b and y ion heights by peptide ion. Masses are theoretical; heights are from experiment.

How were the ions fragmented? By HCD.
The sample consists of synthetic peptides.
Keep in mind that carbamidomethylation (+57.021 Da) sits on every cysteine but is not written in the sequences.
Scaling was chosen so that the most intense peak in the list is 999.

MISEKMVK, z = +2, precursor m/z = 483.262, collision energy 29
147.113;100 y1
245.132;170 b2
246.181;20 y2
332.164;20 b3
361.199;70 y6++
377.222;60 y3
417.741;100 y7++
505.317;70 y4
589.301;40 b5
634.359;50 y5
720.342;40 b6
721.391;999 y6
819.410;30 b7
834.475;200 y7

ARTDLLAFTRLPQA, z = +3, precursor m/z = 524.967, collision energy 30
315.166;190 y3
335.698;70 b6++
428.250;160 y4
444.220;250 b4
557.304;999 b5
573.325;539 b10++
584.352;140 y5
629.867;440 b11++
670.388;629 b6
685.399;460 y6
741.425;609 b7
742.423;490 b13++
832.468;490 y7
888.494;50 b8
903.505;310 y8

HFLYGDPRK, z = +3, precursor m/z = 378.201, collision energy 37
147.113;70 y1
200.637;380 y3++
285.135;759 b2
303.214;180 y2
398.219;260 b3
400.267;999 y3
561.282;20 b4
572.315;20 y5
618.303;10 b5
735.378;20 y6

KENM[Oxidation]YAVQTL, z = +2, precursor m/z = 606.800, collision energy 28
132.102;260 y1
233.150;939 y2
258.145;30 b2
341.647;50 b5++
361.208;130 y3
377.165;270 b6++
426.700;100 b7++
490.729;30 b8++
519.223;100 b4
541.253;240 b9++
682.286;160 b5
753.324;609 b6
852.392;999 b7
980.451;569 b8
1081.498;110 b9

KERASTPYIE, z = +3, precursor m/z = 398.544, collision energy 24
148.060;559 y1
261.145;60 y2
337.185;20 b6++
385.711;160 b7++
467.243;999 b8++
523.785;330 b9++
673.363;30 b6
933.479;180 b8

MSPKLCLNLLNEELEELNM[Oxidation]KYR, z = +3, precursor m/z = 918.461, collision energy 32
175.119;408 y1
219.080;460 b2
316.133;92 b3
338.182;486 y2
420.723;145 y6++
444.228;92 b4
466.277;276 y3
472.738;289 b8++
485.245;158 y7++
529.280;342 b9++
549.766;118 y8++
557.312;421 b5
606.308;263 y9++
613.313;197 y4
642.844;105 b11++
670.829;118 y10++
707.365;223 b12++
717.342;171 b6
727.356;736 y5
735.351;158 y11++
771.886;105 b13++
792.372;276 y12++
830.426;184 b7
840.440;999 y6
848.914;171 y13++
944.469;447 b8
962.478;223 y15++
969.482;697 y7
1019.020;223 y16++
1057.553;473 b9
1098.525;894 y8
1099.035;408 y17++
1155.577;473 y18++
1170.637;250 b10
1211.609;552 y9
1219.625;79 y19++
1268.151;105 y20++
1284.680;79 b11
1340.651;329 y10
1413.723;66 b12
1469.694;210 y11
1542.766;66 b13
1583.737;381 y12
1696.821;145 y13

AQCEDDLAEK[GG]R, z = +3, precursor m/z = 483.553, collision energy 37
175.119;260 y1
200.103;210 b2
309.172;30 y4++
360.134;80 b3
417.257;450 y2
489.176;30 b4
546.299;589 y3
604.203;30 b5
617.337;999 y4
719.230;70 b6
730.421;230 y5
845.448;140 y6
960.474;200 y7
1089.517;60 y8

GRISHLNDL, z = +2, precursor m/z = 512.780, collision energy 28
132.102;50 y1
214.130;20 b2
247.129;60 y2
276.156;120 b5++
327.214;20 b3
332.698;160 b6++
361.172;80 y3
389.720;480 b7++
414.246;50 b4
447.233;999 b8++
474.256;30 y4
551.305;390 b5
611.315;30 y5
664.389;280 b6
778.432;40 b7
811.431;20 y7
893.459;30 b8

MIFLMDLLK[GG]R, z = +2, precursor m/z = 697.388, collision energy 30
175.119;120 y1
245.132;629 b2
392.200;579 b3
417.257;150 y2
505.284;110 b4
530.341;260 y3
575.326;120 y8++
643.425;230 y4
758.452;669 y5
889.492;999 y6
1002.576;509 y7
1149.645;749 y8

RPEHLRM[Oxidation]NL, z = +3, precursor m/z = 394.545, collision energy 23
132.102;115 y1
254.161;96 b2
260.635;230 b4++
317.177;38 b5++
383.204;192 b3
400.216;58 y6++
464.737;19 y7++
468.745;77 b7++
513.263;38 y8++
520.263;211 b4
525.767;999 b8++
549.281;173 y4
662.365;192 y5

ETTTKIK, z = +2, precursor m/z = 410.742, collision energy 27
147.113;999 y1
231.098;164 b2
260.197;344 y2
295.697;229 y5++
346.221;229 y6++
388.292;295 y3
489.340;508 y4
561.288;82 b5
590.387;982 y5
674.372;82 b6
691.435;164 y6